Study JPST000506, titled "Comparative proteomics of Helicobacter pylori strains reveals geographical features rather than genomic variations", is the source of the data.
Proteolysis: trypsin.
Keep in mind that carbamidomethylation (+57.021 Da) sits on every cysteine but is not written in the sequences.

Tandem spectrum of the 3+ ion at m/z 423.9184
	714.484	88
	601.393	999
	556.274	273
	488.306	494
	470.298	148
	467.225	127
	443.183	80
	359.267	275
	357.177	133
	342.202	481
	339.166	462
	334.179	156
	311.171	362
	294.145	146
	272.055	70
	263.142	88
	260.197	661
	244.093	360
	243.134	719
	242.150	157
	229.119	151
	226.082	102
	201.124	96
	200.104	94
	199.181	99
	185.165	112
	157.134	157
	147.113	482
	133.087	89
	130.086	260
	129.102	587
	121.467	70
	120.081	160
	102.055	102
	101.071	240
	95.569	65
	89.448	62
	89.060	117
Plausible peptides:
1. ENIQAIIEVLK (very strong, 99%)
Molecular formula: C57H100N14O18
Calculated monoisotopic mass: 1268.7340 Da
Share of listed intensity explained: 80%
Cleavages seen: 8 of 10
Organism: Helicobacter pylori
Residues the ladder does not order: E1-N2, Q4-A5
Ion assignments:
ion	m/z
y1	147.113
y2	260.197
y3	359.267
y4	488.306
y5	601.393
y6	714.484
b2	244.093
b3	357.177
b5	556.274
y1-H2O	129.102
y1-NH3	130.086
y4-H2O	470.298
b2-H2O	226.082
b3-H2O	339.166
b4-H2O	467.225
a1	102.055
internal QA	200.104
internal EV-CO	201.124
internal EV	229.119
internal IQ	242.150
internal IE	243.134
internal IEV	342.202
imm Q	101.071